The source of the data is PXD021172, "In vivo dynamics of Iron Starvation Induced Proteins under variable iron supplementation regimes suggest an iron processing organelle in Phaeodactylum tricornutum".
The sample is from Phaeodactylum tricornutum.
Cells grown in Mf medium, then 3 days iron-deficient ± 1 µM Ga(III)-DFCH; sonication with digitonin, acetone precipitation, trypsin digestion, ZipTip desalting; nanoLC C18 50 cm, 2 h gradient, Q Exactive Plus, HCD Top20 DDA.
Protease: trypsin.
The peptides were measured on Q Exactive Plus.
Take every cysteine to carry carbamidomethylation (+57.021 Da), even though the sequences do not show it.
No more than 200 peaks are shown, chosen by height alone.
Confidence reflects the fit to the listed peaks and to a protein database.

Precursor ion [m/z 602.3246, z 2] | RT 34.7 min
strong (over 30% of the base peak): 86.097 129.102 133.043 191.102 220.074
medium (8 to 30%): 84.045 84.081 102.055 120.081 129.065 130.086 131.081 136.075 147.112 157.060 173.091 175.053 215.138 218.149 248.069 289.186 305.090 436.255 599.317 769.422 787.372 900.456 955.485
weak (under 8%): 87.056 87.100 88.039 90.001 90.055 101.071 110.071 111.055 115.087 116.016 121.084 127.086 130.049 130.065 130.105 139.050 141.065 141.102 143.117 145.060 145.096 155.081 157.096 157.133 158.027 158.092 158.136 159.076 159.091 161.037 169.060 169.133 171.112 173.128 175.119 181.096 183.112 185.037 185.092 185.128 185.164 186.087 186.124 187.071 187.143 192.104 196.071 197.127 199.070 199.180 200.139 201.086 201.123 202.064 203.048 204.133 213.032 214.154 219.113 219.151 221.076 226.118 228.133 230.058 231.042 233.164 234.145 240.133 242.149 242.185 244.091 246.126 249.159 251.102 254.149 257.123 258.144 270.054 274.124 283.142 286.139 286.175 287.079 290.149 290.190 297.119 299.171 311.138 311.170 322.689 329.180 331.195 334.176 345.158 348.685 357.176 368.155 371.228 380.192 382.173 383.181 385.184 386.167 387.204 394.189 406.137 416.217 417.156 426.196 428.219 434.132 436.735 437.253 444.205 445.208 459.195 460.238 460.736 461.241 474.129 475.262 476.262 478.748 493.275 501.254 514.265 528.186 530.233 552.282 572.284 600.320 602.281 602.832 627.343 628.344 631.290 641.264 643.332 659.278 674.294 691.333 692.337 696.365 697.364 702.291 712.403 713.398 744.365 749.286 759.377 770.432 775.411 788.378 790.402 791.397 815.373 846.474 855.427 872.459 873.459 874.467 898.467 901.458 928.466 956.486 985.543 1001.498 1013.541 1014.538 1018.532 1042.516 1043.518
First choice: IKEAGGACLLTA, 0.99
Modified residues: only the fixed ones | Mass error: +1.4 ppm | Matched intensity: 32% | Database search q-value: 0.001 | Source protein: Large ribosomal subunit protein uL15/eL18 domain-containing protein (PTTT1_LOCUS5168, A0A8J9WZ82) | Location: 135-146 | Observed mass: 1202.635 Da
Fragment ions:
m/z 84.045: imm E-H2O
m/z 84.081: imm K-NH3
m/z 86.097: imm L/I
m/z 87.100: imm L/I 13C
m/z 90.055: y(1)
m/z 102.055: imm E
m/z 133.043: imm C(cam)
m/z 173.091: y(2)-H2O
m/z 186.087: internal AGG
m/z 191.102: y(2)
m/z 192.104: y(2) 13C
m/z 242.185: b(2)
m/z 257.123: internal AGGA
m/z 286.175: y(3)-H2O
m/z 311.170: internal KEA-H2O
m/z 329.180: internal KEA
m/z 345.158: internal ACL
m/z 371.228: b(3)
m/z 385.184: b(8)-H2O^2+
m/z 387.204: internal CLL
m/z 394.189: b(8)^2+
m/z 627.343: b(7)
m/z 628.344: b(7) 13C
m/z 744.365: y(8)-H2O
m/z 759.377: a(8)
m/z 787.372: b(8)
m/z 788.378: b(8) 13C
m/z 872.459: a(9)
m/z 873.459: a(9) 13C
m/z 900.456: b(9)
m/z 901.458: b(9) 13C
m/z 985.543: a(10)
m/z 1013.541: b(10)
m/z 1014.538: b(10) 13C
Probably mixed in: CSGEGIYFAAK, 2+, precursor 601.78. Ions: y(1) 147.112, y(2) 218.149, b(2) 248.069, y(3) 289.186, b(3) 305.090, b(4) 434.132, y(4) 436.255, y(5) 599.317, y(6) 712.403, y(7) 769.422, y(8) 898.467, y(9) 955.485, y(10) 1042.516